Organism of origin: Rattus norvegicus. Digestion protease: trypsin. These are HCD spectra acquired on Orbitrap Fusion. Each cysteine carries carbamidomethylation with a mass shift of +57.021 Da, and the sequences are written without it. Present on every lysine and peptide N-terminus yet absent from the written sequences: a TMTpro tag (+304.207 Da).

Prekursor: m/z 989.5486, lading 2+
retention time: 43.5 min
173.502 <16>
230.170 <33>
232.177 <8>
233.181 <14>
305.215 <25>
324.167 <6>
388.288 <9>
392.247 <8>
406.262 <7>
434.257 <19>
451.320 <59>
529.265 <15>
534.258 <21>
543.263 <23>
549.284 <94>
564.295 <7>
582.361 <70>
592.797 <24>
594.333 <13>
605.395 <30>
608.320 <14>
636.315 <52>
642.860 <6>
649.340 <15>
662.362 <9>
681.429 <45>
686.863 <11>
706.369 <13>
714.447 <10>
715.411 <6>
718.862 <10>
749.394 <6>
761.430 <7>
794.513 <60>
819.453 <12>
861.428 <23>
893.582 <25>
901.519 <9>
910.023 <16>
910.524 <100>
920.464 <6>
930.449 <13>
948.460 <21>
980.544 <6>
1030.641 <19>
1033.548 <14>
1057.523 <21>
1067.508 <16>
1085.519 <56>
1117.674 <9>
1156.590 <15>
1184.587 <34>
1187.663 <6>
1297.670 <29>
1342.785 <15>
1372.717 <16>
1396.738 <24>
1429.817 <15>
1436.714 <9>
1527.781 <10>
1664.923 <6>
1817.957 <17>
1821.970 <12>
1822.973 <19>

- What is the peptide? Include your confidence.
  EDSPQSHVLVMK
Probability: 0.99

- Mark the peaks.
  305.215 = tag ion, 324.167 = int SHV, 406.262 = a1, 434.257 = b1, 451.320 = y1, 534.258 = b7-18^2, 543.263 = b7^2, 549.284 = b2, 582.361 = y2, 592.797 = b8^2, 608.320 = a3, 636.315 = b3, 649.340 = b9^2, 662.362 = int PQSHVL, 681.429 = y3, 715.411 = y10^2, 794.513 = y4, 861.428 = b5, 893.582 = y5, 920.464 = a6, 930.449 = b6-18, 948.460 = b6, 980.544 = precursor-18^2, 1030.641 = y6, 1057.523 = a7, 1067.508 = b7-18, 1085.519 = b7, 1117.674 = y7, 1156.590 = a8, 1184.587 = b8, 1297.670 = b9, 1342.785 = y9, 1396.738 = b10, 1429.817 = y10, 1527.781 = b11

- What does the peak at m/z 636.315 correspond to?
  That's b3 at m/z 636.315, in other words the first 3 residues (EDS), charge 1+.

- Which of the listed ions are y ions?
  y1, y2, y3, y4, y5, y6, y7, y9 and y10.

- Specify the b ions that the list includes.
  b1, b2, b3, b5, b6, b7, b8, b9, b10 and b11.

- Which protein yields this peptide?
  Sodium/potassium-transporting ATPase subunit alpha-2 (Atp1a2, P06686), residues 494 to 505.